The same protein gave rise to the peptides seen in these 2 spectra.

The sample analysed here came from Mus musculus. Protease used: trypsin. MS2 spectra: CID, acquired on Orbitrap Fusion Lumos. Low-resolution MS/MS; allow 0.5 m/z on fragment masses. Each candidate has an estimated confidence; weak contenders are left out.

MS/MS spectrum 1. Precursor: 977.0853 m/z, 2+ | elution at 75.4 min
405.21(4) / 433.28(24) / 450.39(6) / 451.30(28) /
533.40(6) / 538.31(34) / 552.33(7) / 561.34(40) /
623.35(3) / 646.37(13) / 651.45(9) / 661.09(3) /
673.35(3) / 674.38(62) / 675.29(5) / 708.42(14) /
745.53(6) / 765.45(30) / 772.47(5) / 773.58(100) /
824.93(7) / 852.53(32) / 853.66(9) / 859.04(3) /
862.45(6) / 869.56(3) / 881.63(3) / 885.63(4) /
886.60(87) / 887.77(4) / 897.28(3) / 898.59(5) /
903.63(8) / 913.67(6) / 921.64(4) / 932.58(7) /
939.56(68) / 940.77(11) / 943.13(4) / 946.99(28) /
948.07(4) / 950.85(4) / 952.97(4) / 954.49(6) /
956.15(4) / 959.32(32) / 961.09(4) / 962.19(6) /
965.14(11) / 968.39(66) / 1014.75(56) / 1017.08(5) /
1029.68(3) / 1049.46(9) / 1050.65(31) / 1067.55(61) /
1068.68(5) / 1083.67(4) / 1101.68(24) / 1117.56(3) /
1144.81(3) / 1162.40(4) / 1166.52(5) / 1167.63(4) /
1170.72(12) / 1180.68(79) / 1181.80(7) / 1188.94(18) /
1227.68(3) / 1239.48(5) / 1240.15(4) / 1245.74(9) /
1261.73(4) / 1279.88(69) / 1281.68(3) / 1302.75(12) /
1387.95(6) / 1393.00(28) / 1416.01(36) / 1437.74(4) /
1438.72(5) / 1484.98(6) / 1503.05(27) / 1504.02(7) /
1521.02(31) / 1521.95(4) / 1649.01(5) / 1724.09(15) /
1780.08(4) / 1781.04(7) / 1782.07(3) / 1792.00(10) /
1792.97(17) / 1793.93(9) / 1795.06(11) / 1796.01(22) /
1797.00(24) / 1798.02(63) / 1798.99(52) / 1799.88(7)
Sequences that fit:
* (tmtpro)-QQIVIQSSGGLSK(tmtpro) (99%)
What each peak is: {"773.58": "b4", "886.60": "b5", "1180.68": "y9", "1279.88": "y10", "939.56": "y7", "968.39": "parent-H2O++", "674.38": "b3", "1067.55": "y8", "1014.75": "b6", "561.34": "b2", "1416.01": "b11", "538.31": "y2", "852.53": "y6", "1521.02": "y12", "765.45": "y5", "1393.00": "y11", "451.30": "y1", "1503.05": "b12 or y12-H2O", "433.28": "b1", "1101.68": "b7", "1188.94": "b8", "708.42": "y4", "646.37": "a3", "1302.75": "b10", "1170.72": "b8-H2O", "1245.74": "b9", "1049.46": "y8-H2O", "853.66": "y6 isotope", "651.45": "y3", "1181.80": "y9 isotope", "1484.98": "b12-H2O", "745.53": "a4", "533.40": "a2", "675.29": "b3 isotope", "1068.68": "y8 isotope", "887.77": "b5 isotope", "1261.73": "y10-H2O", "405.21": "a1", "1083.67": "b7-H2O", "1521.95": "y12 isotope", "921.64": "y7-H2O", "869.56": "b5-NH3", "1227.68": "b9-H2O"}

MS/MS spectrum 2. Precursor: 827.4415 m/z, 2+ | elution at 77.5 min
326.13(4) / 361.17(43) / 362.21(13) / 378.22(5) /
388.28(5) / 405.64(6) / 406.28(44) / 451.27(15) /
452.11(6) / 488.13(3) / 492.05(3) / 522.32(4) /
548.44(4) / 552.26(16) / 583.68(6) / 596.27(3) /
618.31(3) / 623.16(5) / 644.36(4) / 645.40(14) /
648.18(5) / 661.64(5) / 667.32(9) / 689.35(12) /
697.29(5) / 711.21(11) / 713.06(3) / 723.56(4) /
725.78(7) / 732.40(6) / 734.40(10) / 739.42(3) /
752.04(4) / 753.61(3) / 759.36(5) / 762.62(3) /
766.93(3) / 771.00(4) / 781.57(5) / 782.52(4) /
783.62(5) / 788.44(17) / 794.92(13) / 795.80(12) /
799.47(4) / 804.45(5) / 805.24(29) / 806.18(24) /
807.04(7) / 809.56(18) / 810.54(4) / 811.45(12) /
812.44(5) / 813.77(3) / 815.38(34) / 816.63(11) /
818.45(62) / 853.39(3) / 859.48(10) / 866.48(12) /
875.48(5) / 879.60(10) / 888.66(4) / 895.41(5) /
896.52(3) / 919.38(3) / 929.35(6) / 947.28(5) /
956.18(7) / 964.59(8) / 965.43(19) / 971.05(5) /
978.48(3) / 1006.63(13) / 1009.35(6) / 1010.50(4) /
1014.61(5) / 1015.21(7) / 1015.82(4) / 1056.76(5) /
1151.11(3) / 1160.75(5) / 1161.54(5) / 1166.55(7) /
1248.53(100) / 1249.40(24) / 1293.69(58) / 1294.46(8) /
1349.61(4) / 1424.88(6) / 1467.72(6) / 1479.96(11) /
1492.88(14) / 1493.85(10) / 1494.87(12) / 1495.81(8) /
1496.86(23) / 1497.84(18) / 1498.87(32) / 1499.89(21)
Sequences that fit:
* (tmtpro)-TPSVVAFTADGER (99%)
What each peak is: {"1248.53": "y12", "818.45": "parent-H2O++", "1293.69": "b10", "406.28": "b1", "361.17": "y3", "1249.40": "y12 isotope", "965.43": "y9", "788.44": "b5", "1006.63": "b7", "362.21": "y3 isotope", "689.35": "b4", "866.48": "y8", "859.48": "b6", "648.18": "y6", "378.22": "a1"}

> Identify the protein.
Stress-70 protein, mitochondrial (Hspa9, P38647).

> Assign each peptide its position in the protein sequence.
TPSVVAFTADGER (87-99), QQIVIQSSGGLSK (543-555).

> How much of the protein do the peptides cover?
Sequence coverage is 4% (26 of 679 residues).